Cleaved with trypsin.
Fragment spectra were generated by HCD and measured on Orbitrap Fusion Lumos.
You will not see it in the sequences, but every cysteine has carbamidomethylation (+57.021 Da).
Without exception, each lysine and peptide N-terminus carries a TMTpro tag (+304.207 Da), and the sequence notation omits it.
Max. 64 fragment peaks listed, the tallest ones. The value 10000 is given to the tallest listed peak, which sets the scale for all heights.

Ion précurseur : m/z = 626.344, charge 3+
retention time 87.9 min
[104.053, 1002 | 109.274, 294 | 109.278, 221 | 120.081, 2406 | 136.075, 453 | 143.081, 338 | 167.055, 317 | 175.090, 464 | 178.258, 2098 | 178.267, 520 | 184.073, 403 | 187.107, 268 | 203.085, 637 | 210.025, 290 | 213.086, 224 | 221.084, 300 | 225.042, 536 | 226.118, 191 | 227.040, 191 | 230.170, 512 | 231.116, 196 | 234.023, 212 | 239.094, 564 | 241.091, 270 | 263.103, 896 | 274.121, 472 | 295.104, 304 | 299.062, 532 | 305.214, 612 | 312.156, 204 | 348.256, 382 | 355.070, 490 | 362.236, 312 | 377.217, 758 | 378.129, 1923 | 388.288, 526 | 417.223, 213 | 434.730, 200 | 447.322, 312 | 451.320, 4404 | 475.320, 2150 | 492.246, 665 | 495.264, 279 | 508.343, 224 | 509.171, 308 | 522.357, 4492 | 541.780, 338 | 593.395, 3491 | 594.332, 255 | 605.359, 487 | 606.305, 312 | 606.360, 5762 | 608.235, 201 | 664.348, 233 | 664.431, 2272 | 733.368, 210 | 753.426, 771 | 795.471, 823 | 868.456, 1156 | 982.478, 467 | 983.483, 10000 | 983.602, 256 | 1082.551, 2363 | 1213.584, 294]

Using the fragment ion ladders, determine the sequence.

Given a precursor m/z of 626.344 and a charge of 3+, the neutral mass equals 1876.010 Da.

y ions, from the C-terminus, starting at water plus a proton (19.018):
y1 451.320: +432.302 = K(+304.21)
y2 522.357: +71.037 = A
y3 593.395: +71.038 = A
y4 664.431: +71.036 = A
y5 795.471: +131.040 = M
Intact peptide (MH+) less the final y ion: 1081.55 = an unread stretch

b series read N-terminus first; origin at a proton (1.007):
b1 362.236: +361.229 = G with the terminal +304.21
b2 475.320: +113.084 = L/I
b3 606.360: +131.040 = M
b4 753.426: +147.066 = F
b5 868.456: +115.030 = D
b6 983.483: +115.027 = D
b7 1082.551: +99.068 = V
b8 1213.584: +131.033 = M

The matching sequence is GLMFDDVMAAAK, which has a calculated mass of 1876.008 Da. The steps do not tell L from I, so the letters chosen there are not shown by the ladders.

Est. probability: 0.99
Labelled peaks:
immonium M: 104.053
immonium F: 120.081
int AA: 143.081
int MA-CO: 175.090
int MA: 203.085
int VM: 231.116
int FD: 263.103
int MAA: 274.121
intact tag: 305.214
b(1): 362.236
int FDD: 378.129
a(2): 447.322
y(1): 451.320
b(2): 475.320
int MFDD: 509.171
y(2): 522.357
y(3): 593.395
b(3): 606.360
y(4): 664.431
b(4): 753.426
y(5): 795.471
b(5): 868.456
b(6): 983.483
b(7): 1082.551
b(8): 1213.584